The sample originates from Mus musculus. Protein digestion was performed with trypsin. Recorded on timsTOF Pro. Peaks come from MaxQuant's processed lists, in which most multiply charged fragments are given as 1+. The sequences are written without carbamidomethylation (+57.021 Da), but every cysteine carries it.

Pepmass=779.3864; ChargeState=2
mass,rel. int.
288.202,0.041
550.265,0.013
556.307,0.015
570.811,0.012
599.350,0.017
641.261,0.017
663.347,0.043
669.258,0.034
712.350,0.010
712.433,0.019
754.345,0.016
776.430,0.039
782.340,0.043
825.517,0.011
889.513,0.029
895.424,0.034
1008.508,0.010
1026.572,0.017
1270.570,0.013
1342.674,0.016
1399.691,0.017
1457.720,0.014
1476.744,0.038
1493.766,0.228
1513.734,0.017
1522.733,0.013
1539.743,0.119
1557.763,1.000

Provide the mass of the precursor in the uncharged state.
In daltons, 1556.758, from (m/z − 1.00728) × 2.

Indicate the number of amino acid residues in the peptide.
Length: 14 residues.

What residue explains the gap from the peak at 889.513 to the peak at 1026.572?
Spacing 137.059 -> histidine (H), residue mass 137.059.

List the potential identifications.
TGGSDNHLILM(+15.99)DLR
Confidence in the match: 99%
Lower-ranked matches: none

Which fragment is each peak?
{"288.202": "y2", "550.265": "y4", "663.347": "y5", "776.430": "y6", "889.513": "y7", "1026.572": "y8", "570.811": "y9 2+", "1342.674": "y11", "1399.691": "y12", "669.258": "b7", "782.340": "b8", "895.424": "b9", "1008.508": "b10", "1270.570": "b12", "599.350": "y5-CH4SO", "712.433": "y6-CH4SO", "825.517": "y7-CH4SO", "641.261": "a7", "754.345": "a8", "1557.763": "precursor"}

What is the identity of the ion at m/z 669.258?
The ion b7 gives the peak at m/z 669.258; it corresponds to the first 7 residues (TGGSDNH), charge 1+.

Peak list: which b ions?
b7, b8, b9, b10 and b12.

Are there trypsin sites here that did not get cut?
Zero missed sites.

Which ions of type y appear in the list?
y2, y4, y5, y6, y7, y8, y9, y11 and y12.